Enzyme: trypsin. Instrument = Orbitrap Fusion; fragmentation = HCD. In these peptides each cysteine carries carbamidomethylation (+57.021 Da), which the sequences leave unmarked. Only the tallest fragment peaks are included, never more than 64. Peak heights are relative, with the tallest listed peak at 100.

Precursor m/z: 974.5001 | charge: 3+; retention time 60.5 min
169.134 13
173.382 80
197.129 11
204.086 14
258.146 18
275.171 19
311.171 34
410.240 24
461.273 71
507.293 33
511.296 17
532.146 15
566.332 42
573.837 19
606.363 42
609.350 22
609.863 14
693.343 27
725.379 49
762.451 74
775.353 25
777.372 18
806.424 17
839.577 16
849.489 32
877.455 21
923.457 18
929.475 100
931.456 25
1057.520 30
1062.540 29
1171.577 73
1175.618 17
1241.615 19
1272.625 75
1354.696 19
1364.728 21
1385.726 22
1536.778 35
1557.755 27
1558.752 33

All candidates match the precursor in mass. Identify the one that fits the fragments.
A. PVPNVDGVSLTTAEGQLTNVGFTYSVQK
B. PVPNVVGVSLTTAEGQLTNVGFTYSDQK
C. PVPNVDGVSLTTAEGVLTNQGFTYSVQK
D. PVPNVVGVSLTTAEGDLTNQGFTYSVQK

D fits best.

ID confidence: almost certain
Labelled peaks: a2 at 169.134 | b2 at 197.129 | y2-NH3 at 258.146 | y2 at 275.171 | int. VPN at 311.171 | int. VPNV at 410.240 | y4 at 461.273 | b5 at 507.293 | int. PNVVGV at 566.332 | b6 at 606.363 | y6 at 725.379 | b8 at 762.451 | b9 at 849.489 | y8 at 929.475 | y9 at 1057.520 | y10 at 1171.577 | y11 at 1272.625 | b14 at 1364.728 | y12 at 1385.726 | b16 at 1536.778 | y14 at 1557.755 | y14 isotope at 1558.752